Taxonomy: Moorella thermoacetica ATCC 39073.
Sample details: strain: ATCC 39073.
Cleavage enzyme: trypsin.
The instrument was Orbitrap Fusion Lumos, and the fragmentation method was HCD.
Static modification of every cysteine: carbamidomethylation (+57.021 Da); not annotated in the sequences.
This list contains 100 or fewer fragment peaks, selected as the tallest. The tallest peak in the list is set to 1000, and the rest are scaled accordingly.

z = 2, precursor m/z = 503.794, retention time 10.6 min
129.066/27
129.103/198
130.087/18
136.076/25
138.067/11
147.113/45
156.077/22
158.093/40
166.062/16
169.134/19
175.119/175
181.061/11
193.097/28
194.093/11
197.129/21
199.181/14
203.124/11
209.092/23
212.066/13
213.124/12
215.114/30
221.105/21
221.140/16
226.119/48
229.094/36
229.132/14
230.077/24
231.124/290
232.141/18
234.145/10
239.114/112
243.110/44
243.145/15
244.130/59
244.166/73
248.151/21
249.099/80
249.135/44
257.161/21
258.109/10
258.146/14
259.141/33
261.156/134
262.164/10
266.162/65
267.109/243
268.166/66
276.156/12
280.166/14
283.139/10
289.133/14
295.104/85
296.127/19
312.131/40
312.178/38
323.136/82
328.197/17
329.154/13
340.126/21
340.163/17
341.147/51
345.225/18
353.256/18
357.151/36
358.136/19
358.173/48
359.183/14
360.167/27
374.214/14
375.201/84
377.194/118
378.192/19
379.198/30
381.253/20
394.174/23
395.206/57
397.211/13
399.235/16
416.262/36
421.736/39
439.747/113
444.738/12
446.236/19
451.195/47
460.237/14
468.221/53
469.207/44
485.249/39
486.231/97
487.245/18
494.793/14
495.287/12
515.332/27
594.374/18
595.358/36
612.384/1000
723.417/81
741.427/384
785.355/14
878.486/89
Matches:
- KHEPVAIGR	very high
Modified residues: none; Elemental formula: C44H75N15O12; Share of listed intensity explained: 54%; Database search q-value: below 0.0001; Precursor neutral mass: 1005.573 Da
Fragment matches:
y1	175.12
y2	232.14
y3	345.23
y4	416.26
y5	515.33
y6	612.38
y7	741.43
y8	878.49
y8++	439.75
b2	266.16
b3	395.21
y1-NH3	158.09
y2-NH3	215.11
y3-NH3	328.20
y4-NH3	399.24
y6-NH3	595.36
y7-H2O	723.42
b2-H2O	248.15
b2-NH3	249.14
b3-H2O	377.19
p-H2O++	494.79
int PV-CO	169.13
int PV	197.13
int HE-CO	239.11
int HE-H2O	249.10
int HE	267.11
int PVA	268.17
int PVAI	381.25
int EPVA	397.21